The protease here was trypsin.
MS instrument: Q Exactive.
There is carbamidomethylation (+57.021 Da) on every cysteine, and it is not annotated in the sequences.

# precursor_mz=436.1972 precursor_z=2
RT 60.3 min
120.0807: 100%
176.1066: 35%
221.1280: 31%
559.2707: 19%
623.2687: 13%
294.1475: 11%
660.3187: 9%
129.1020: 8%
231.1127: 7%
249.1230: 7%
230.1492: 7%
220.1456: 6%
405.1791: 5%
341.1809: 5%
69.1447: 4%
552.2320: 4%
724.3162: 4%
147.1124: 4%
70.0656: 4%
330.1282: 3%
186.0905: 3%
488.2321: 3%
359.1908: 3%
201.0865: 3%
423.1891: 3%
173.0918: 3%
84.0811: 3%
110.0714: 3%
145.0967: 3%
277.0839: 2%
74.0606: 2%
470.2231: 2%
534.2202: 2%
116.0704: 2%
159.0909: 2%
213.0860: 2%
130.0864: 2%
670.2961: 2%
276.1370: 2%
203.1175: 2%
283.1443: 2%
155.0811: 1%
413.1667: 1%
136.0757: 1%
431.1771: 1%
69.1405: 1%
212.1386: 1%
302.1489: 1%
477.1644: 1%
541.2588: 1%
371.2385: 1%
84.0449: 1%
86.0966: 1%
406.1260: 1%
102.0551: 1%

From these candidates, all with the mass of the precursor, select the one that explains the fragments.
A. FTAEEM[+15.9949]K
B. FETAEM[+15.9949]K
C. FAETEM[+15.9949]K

Final answer: A, FTAEEM[+15.9949]K.

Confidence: very high
Identified fragments: 74.0606 Imm-T; 84.0449 Imm-E-H2O; 84.0811 Imm-K-NH3; 102.0551 Imm-E; 120.0807 Imm-F; 129.1020 y1-H2O; 130.0864 y1-NH3; 145.0967 internal TA-CO; 147.1124 y1; 155.0811 internal TA-H2O; 173.0918 internal TA; 201.0865 internal AE; 221.1280 a2; 230.1492 y2-CH4SO; 231.1127 b2-H2O; 249.1230 b2; 276.1370 y2-H2O; 277.0839 internal EM[+15.9949]; 294.1475 y2; 302.1489 b3-H2O; 330.1282 internal AEE; 359.1908 y3-CH4SO; 405.1791 y3-H2O; 406.1260 internal EEM[+15.9949]; 423.1891 y3; 431.1771 internal TAEE; 477.1644 internal AEEM[+15.9949]; 488.2321 y4-CH4SO; 534.2202 y4-H2O; 552.2320 y4; 559.2707 y5-CH4SO; 623.2687 y5; 660.3187 y6-CH4SO; 724.3162 y6